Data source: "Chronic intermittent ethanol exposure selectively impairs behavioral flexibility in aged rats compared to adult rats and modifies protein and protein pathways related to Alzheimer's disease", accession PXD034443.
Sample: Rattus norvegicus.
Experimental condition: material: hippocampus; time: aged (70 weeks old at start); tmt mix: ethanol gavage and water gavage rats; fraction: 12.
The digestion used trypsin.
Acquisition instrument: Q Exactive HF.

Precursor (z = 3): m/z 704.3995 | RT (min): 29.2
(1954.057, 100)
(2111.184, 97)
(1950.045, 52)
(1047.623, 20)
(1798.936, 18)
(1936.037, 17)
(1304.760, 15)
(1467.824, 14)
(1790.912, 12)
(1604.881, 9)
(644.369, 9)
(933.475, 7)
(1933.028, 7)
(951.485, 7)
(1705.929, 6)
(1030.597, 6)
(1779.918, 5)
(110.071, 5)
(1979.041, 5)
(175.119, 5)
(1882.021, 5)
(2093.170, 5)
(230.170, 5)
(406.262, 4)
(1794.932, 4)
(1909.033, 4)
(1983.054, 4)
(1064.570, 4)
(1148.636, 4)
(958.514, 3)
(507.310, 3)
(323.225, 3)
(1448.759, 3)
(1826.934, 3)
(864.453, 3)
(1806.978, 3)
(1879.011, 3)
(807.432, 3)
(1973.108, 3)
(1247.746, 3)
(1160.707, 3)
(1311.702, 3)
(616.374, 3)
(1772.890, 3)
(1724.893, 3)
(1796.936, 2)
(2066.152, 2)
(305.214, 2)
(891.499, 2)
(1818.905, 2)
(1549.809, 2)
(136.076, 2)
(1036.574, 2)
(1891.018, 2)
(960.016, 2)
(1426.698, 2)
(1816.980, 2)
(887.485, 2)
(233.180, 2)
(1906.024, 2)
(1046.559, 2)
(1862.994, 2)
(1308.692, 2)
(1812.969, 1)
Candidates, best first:
1) (tmtpro)-TTHYGSLPQK(tmtpro)SQR	0.99
Formula: C80[13C]14H153N23[15N]4O27 | Calculated mass: 2110.1780 Da | Intensity explained: 43% | Bonds covered: 8 of 12 | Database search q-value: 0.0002 | Species: Rattus norvegicus | Precursor neutral mass: 2110.177 Da
Labelled peaks: [(175.12, "y1+"), (1047.62, "y6+"), (1160.71, "y7+"), (1247.75, "y8+"), (1304.76, "y9+"), (1467.82, "y10+"), (1604.88, "y11+"), (1705.93, "y12+"), (406.26, "b1+"), (507.31, "b2+"), (644.37, "b3+"), (807.43, "b4+"), (864.45, "b5+"), (951.49, "b6+"), (1064.57, "b7+"), (1030.60, "y6-NH3+"), (933.48, "b6-H2O+"), (1046.56, "b7-H2O+"), (616.37, "a3+"), (1036.57, "a7+"), (2111.18, "precursor+"), (110.07, "H immonium"), (136.08, "Y immonium"), (305.21, "intact tag")]